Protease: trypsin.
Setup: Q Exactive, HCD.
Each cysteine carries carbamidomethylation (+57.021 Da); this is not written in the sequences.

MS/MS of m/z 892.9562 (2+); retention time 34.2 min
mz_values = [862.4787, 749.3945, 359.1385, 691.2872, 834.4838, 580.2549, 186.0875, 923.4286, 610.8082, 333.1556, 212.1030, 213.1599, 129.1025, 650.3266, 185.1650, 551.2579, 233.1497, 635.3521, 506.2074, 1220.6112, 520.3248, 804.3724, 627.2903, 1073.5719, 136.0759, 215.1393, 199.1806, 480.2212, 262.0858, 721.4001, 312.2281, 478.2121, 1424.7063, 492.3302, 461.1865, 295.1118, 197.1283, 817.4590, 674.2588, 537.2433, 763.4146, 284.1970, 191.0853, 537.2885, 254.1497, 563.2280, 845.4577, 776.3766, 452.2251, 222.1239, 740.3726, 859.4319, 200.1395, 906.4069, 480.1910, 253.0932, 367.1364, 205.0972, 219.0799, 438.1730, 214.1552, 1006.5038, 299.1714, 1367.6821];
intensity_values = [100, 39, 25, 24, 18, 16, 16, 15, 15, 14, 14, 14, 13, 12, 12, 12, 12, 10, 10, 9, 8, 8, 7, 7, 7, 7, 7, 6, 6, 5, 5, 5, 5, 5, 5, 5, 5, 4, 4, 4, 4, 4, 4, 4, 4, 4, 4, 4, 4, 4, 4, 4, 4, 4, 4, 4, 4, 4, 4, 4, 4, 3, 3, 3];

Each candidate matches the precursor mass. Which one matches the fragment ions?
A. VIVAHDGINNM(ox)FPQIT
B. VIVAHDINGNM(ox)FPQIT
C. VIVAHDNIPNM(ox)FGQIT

Candidate C. b and y ions matched to peaks: 6 for A, 8 for B and 14 for C.

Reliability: 0.99
Peaks accounted for: 233.1497 is y2+; 923.4286 is y8+; 213.1599 is b2+; 312.2281 is b3+; 520.3248 is b5+; 635.3521 is b6+; 749.3945 is b7+; 862.4787 is b8+; 1073.5719 is b10+; 537.2885 is b10++; 1220.6112 is b11+; 610.8082 is b11++; 1367.6821 is b12+; 1424.7063 is b13+; 215.1393 is y2-H2O+; 859.4319 is y8-CH4SO+; 906.4069 is y8-NH3+; 845.4577 is b8-NH3+; 185.1650 is a2+; 492.3302 is a5+; 721.4001 is a7+; 834.4838 is a8+; 186.0875 is internal GQ; 205.0972 is internal FG; 212.1030 is internal PN; 253.0932 is internal HD; 262.0858 is internal NM(ox); 284.1970 is internal IVA; 295.1118 is internal M(ox)F; 299.1714 is internal GQI; 333.1556 is internal FGQ; 359.1385 is internal PNM(ox); 367.1364 is internal HDN; 438.1730 is internal AHDN; 480.1910 is internal M(ox)FGQ; 480.2212 is internal HDNI; 506.2074 is internal PNM(ox)F; 563.2280 is internal PNM(ox)FG; 691.2872 is internal PNM(ox)FGQ